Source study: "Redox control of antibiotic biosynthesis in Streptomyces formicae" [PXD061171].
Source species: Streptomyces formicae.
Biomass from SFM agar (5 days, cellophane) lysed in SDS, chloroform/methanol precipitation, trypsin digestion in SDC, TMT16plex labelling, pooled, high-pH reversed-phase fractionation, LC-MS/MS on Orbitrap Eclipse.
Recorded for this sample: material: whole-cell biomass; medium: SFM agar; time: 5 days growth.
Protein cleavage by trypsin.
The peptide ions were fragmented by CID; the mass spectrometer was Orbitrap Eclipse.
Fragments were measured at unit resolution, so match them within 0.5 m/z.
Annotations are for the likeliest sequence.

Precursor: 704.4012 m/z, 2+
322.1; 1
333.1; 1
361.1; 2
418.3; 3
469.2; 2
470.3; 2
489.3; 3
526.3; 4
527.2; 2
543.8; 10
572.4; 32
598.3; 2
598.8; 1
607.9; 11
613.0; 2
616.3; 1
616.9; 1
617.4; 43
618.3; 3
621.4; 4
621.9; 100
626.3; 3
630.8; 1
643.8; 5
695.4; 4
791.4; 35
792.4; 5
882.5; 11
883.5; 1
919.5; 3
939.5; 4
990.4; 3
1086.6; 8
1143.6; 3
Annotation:
- 322.1: y3 +GVF
- 469.2: y4 +F
- 526.3: y5 +G
- 791.4: y8 +PPA
- 919.5: y9 +Q
- 990.4: y10 +A
- 418.3: b1 +(tmtpro)-L
- 489.3: b2 +A
- 617.4: b3 +Q
- 882.5: b6 +PPA
- 939.5: b7 +G
- 1086.6: b8 +F
- 1143.6: b9 +G
- 695.4: prec-H2O++
- 618.3: b3 isotope
- 792.4: y8 isotope
- 883.5: b6 isotope
Matches: {"(tmtpro)-LAQPPAGFGVF": 0.99}
Modified residues: a TMTpro tag on the N-terminus; Theoretical neutral mass: 1406.7883 Da; Mass error: -0.3 ppm; Explained intensity: 43%; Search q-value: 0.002; Protein: AAA ATPase forming ring-shaped complexes (arc, A0A291Q4L0); Residues: 91-101; Protein's organism: Streptomyces formicae; Observed mass: 1406.788 Da